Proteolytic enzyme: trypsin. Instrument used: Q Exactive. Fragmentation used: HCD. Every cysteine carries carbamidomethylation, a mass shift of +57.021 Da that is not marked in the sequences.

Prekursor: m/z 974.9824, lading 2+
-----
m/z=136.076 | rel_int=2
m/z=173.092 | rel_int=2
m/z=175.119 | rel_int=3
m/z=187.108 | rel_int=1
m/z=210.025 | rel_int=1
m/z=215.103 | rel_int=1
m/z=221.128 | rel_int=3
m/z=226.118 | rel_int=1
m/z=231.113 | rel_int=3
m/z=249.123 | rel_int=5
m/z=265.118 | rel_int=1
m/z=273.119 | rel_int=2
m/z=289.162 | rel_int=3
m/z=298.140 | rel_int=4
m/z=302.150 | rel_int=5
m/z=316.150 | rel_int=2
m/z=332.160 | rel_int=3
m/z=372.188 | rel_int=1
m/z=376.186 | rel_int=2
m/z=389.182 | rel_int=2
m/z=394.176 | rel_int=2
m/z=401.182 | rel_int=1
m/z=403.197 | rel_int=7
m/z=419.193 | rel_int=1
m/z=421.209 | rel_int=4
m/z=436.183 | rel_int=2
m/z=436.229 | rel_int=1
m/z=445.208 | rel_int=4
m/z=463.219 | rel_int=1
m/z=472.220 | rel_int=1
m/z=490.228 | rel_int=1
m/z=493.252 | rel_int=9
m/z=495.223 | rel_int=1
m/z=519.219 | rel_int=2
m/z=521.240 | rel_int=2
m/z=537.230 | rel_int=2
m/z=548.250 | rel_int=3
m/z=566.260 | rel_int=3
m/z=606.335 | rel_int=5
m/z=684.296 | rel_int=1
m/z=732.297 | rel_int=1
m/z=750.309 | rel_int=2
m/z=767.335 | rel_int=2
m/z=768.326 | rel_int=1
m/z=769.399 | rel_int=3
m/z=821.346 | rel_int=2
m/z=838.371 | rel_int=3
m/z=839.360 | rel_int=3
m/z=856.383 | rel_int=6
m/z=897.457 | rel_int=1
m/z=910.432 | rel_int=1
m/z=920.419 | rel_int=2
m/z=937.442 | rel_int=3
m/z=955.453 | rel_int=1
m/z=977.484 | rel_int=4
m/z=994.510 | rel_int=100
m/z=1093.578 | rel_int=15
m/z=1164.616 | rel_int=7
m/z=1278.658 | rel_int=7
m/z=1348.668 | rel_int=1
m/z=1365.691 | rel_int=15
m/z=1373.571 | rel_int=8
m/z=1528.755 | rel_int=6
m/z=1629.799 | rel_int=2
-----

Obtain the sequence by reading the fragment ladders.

The precursor has m/z 974.9824 and charge 2+, which gives a neutral mass of 1947.950 Da.

y-ion ladder, read starting at the C-terminus, from H2O plus a proton (19.018):
y1 175.119: +156.101 = R
y2 289.162: +114.043 = N
y3 436.229: +147.067 = F
y4 493.252: +57.023 = G
y5 606.335: +113.083 = L/I
y6 769.399: +163.064 = Y
y7 897.457: +128.058 = Q
y8 994.510: +97.053 = P
y9 1093.578: +99.068 = V
y10 1164.616: +71.038 = A
y11 1278.658: +114.042 = N
y12 1365.691: +87.033 = S
y13 1528.755: +163.064 = Y
y14 1629.799: +101.044 = T
Last y ion to MH+: 319.16 = possibly R + Y (order not shown)

We read the b series from the N-terminus, starting from a proton (1.007):
b2 173.092: +172.085 = possibly A + T (order not shown)
b4 421.209: +248.117 = possibly F + T (order not shown)
b ion 856.383: +435.174 = a gap, not read here
b ion 955.453: +99.070 = V

Across the two ladders, b 173.092 to the complement of y 1629.799: 147.07 = F

So far the sequence reads [172.085]FTYSNAVPQYLGFNR, with masses in place of the unread parts. Leu and Ile weigh the same, so both are written L.

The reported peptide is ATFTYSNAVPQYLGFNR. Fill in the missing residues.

AT accounts for the 172.085 gap (calc. 172.085).
Its calculated mass is 1947.948 Da, and the precursor gives 1947.950.

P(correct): 99%
Ion assignments:
* 994.510 = y8
* 1365.691 = y12
* 1093.578 = y9
* 493.252 = y4
* 1164.616 = y10
* 1278.658 = y11
* 403.197 = b4-H2O
* 1528.755 = y13
* 856.383 = b8
* 249.123 = internal TF
* 302.150 = b3-H2O
* 606.335 = y5
* 421.209 = b4
* 977.484 = y8-NH3
* 769.399 = y6
* 838.371 = b8-H2O
* 221.128 = internal TF-CO
* 566.260 = b5-H2O
* 937.442 = b9-H2O
* 175.119 = y1
* 839.360 = b8-NH3
* 289.162 = y2
* 231.113 = internal TF-H2O
* 136.076 = immonium Y
* 436.183 = internal YSNA
* 173.092 = b2
* 767.335 = b7-H2O
* 273.119 = internal SNA
* 1629.799 = y14
* 389.182 = internal PQY
* 768.326 = b7-NH3
* 226.118 = internal PQ
* 1348.668 = y12-NH3
* 372.188 = internal SNAV
* 265.118 = internal TY
* 436.229 = y3
* 897.457 = y7
* 955.453 = b9